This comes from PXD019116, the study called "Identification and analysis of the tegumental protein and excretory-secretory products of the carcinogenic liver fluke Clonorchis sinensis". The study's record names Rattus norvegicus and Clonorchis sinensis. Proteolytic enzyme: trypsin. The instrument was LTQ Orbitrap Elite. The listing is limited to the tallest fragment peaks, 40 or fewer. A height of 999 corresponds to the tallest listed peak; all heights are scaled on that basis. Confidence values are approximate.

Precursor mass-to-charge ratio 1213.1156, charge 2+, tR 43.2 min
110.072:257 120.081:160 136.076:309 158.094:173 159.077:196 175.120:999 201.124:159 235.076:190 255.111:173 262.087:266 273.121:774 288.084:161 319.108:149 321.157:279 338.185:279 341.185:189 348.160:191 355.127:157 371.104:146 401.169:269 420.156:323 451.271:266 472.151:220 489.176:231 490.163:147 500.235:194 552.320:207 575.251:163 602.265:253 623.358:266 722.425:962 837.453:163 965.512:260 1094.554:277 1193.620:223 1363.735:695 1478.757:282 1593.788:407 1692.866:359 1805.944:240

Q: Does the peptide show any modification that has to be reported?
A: Yes. On the peptide: oxidation on M4.

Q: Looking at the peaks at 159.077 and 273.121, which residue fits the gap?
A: Observed 114.044, residue mass 114.043, matched to asparagine (N).

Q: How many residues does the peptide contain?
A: The peptide has 22 residues.

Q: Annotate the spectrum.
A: 175.120 -> y1, 338.185 -> y2, 451.271 -> y3, 552.320 -> y4, 623.358 -> y5, 722.425 -> y6, 837.453 -> y7, 965.512 -> y8, 1094.554 -> y9, 1193.620 -> y10, 1363.735 -> y12, 1478.757 -> y13, 1593.788 -> y14, 1692.866 -> y15, 1805.944 -> y16, 159.077 -> b2, 273.121 -> b3, 420.156 -> b4, 158.094 -> y1-NH3, 321.157 -> y2-NH3, 255.111 -> b3-H2O, 489.176 -> b5-H2O, 490.163 -> b5-NH3, 602.265 -> b6-H2O, 201.124 -> int SL, 235.076 -> int M[Oxidation]S, 262.087 -> int NM[Oxidation], 288.084 -> int DDG, 319.108 -> int GNM[Oxidation], 348.160 -> int M[Oxidation]SL, 401.169 -> int DDGL, 136.076 -> Y immonium

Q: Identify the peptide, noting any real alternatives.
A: TGNM[Oxidation]SLLVDDGLVEQDVATLYR
Estimated confidence: secure, 99%
Lower-ranked matches: none in contention

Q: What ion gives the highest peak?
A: The peak at m/z 175.120 is assigned to y1, which represents the last residue (R), charge 1+.

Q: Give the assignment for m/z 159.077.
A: The peak at m/z 159.077 is b2: the first 2 residues (TG), charge 1+.